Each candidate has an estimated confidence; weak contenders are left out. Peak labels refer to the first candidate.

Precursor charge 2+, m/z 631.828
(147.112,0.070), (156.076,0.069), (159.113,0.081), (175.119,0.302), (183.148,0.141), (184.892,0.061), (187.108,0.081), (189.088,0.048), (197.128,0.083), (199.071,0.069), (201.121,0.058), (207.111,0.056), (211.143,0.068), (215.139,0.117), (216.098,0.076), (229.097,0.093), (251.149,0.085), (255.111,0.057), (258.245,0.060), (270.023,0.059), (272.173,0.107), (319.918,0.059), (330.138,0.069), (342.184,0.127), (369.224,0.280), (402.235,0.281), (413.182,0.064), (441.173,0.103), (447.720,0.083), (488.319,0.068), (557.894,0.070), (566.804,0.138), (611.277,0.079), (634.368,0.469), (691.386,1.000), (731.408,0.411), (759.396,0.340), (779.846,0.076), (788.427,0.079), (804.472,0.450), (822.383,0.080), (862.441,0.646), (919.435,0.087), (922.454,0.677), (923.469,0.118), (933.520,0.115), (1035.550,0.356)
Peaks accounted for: 175.12 = y1 | 272.17 = y2 | 369.22 = y3 | 634.37 = y6 | 691.39 = y7 | 804.47 = y8 | 933.52 = y9 | 229.10 = b4 | 330.14 = b5 | 441.17 = b6-H2O | 611.28 = b8-H2O | 216.10 = int. GGT
Top candidate: GGGGTELGPPAPPR, confident
PTMs: none
Elemental formula: C54H87N17O18
Explained intensity: 38%
From protein: 7SK snRNA methylphosphate capping enzyme (MEPCE, Q7L2J0)
Protein positions: 118-131
Protein's organism: Homo sapiens

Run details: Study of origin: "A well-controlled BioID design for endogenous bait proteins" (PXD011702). In terms of species, the sample is from Homo sapiens. Experimental condition: strain: HCT116; material: cells; treatment: doxorubicin and biotin; dose: doxorubicin 1 µM; biotin 50 µM; time: 24 h; medium: McCoy's 5A with dialyzed FBS; extract: streptavidin enrichment of biotinylated proteins. The enzyme used for digestion was trypsin. What were the spectra measured on? Q Exactive. Multiply charged fragments may be listed at their singly charged m/z, since the data were charge-deconvoluted.